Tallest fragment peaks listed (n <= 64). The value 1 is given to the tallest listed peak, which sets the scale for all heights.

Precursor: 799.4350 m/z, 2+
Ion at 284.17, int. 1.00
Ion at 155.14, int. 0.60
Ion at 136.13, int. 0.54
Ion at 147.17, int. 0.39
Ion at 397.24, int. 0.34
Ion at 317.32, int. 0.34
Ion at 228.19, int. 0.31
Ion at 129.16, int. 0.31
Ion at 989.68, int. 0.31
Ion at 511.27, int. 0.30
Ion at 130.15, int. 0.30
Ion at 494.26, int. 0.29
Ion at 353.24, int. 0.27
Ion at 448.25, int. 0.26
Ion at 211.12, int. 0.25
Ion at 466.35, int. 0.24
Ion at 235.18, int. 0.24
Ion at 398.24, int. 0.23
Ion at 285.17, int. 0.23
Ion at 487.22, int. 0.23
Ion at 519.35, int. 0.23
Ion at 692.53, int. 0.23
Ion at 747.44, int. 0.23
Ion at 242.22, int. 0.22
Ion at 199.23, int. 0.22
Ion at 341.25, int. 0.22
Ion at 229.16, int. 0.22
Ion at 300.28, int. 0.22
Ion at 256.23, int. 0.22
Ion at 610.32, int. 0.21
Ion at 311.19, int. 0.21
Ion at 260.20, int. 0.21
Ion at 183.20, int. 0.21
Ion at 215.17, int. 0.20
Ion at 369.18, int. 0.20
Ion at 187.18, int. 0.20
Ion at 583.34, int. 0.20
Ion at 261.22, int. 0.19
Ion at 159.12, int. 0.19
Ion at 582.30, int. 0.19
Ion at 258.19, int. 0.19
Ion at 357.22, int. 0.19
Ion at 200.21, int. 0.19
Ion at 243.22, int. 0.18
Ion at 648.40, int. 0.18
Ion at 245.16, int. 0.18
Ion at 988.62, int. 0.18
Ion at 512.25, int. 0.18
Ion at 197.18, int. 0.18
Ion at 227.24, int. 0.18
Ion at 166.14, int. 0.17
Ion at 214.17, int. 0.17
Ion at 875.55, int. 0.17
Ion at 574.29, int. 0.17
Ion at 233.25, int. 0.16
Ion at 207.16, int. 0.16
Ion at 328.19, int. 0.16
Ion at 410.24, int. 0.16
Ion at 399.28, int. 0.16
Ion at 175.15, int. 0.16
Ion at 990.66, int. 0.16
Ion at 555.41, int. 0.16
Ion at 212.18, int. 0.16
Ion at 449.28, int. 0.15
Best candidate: PGELNVLQVEAMGLK
Estimated probability: 99%
PTMs: none
Formula: C70H120N18O22S
Calculated monoisotopic mass: 1596.8545 Da
Error: +0.6 ppm
Explained intensity: 41%
Bond coverage: 13 of 14
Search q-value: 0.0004
Species: Apis mellifera
Observed mass: 1596.855 Da
Residues whose order the peaks leave open: P1-G2
Explained peaks: 129.16 (y1-H2O) | 147.17 (y1) | 155.14 (b2) | 242.22 (y2-H2O) | 256.23 (a3) | 260.20 (y2) | 284.17 (b3) | 300.28 (y3-NH3) | 317.32 (y3) | 369.18 (a4) | 397.24 (b4) | 448.25 (y4) | 494.26 (b5-NH3) | 511.27 (b5) | 519.35 (y5) | 582.30 (a6) | 610.32 (b6) | 648.40 (y6) | 747.44 (y7) | 875.55 (y8) | 988.62 (y9)

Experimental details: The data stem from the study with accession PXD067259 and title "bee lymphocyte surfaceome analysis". Sampled organism(s): Apis mellifera. Recorded for this sample: material: hemocytes; extract: cell-surface tryptic shaving peptides. The enzyme used for digestion was trypsin. The measurements used Orbitrap Exploris 240 as the mass spectrometer and HCD for fragmentation. Fragment m/z values are accurate only to about 0.5.